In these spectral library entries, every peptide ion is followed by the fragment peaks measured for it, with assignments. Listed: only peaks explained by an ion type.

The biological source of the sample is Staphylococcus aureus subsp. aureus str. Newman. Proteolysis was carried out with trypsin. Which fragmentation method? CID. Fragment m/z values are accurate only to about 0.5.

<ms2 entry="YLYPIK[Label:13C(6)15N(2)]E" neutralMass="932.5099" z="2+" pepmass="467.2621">
<x>249.16 277.13 284.33 440.31 458.06 494.43 657.48 770.60</x>
<h>38 29 5 19 31 38 100 2</h>
<ion>"a2" "b2" "y2" "b3" "p-18^2" "y4" "y5" "y6"</ion>
</ms2>
Reliability: 95%

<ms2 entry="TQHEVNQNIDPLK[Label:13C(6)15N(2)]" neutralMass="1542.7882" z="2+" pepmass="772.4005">
<x>365.21 367.18 479.37 480.30 496.21 595.37 657.75 707.57 709.32 835.50 934.44 949.64 950.57 1047.65 1048.64 1049.73 1064.58 1162.51 1177.76 1178.71 1179.62 1180.63 1314.81 1389.70</x>
<h>21 6 3 7 7 10 100 4 4 6 3 18 12 4 16 3 8 3 17 3 27 10 15 4</h>
<ion>"y3" "b3" "b4-17" "y4" "b4" "b5" "y11^2" "y6" "b6" "y7" "b8-17" "y8" "y8 13C" "b9-17" "y9" "y9 13C" "b9" "b10-17" "y10" "y10 13C" "b10" "b10 13C" "y11" "b12"</ion>
</ms2>
Reliability: 99%

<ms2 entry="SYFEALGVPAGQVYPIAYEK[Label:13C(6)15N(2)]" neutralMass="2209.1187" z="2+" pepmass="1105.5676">
<x>509.30 580.35 581.38 598.31 693.37 711.31 728.54 729.52 750.39 751.51 768.42 769.50 849.47 867.48 868.60 891.65 892.55 1343.81 1344.78 1442.82 1443.94 1482.77 1483.84 1499.87 1500.87</x>
<h>1 4 1 2 4 3 7 2 10 3 8 2 9 19 9 7 2 100 52 3 2 4 2 10 7</h>
<ion>"b4-18" "b5-18" "b5-18 13C" "b5" "b6-18" "b6" "y6" "y6 13C" "b7-18" "b7-18 13C" "b7" "b7 13C" "b8-18" "b8" "b8 13C" "y7" "y7 13C" "y12" "y12 13C" "y13" "y13 13C" "b14" "b14 13C" "y14" "y14 13C"</ion>
</ms2>
Reliability: 99%

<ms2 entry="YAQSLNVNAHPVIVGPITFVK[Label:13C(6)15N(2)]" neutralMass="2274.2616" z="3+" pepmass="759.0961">
<x>235.18 363.29 450.33 677.35 681.25 693.59 750.50 769.65 800.33 857.33 868.69 869.68 913.90 957.35 981.76 1021.42 1080.83 1177.85 1178.80</x>
<h>3 3 3 2 26 6 7 7 18 63 4 2 32 100 3 28 3 8 3</h>
<ion>"b2" "b3" "b4" "b6" "y19^3" "y13^2" "y14^2" "y7" "y15^2" "y16^2" "y8" "y8 13C" "y17^2" "y18^2" "y9" "y19^2" "y10" "y11" "y11 13C"</ion>
</ms2>
Reliability: 99%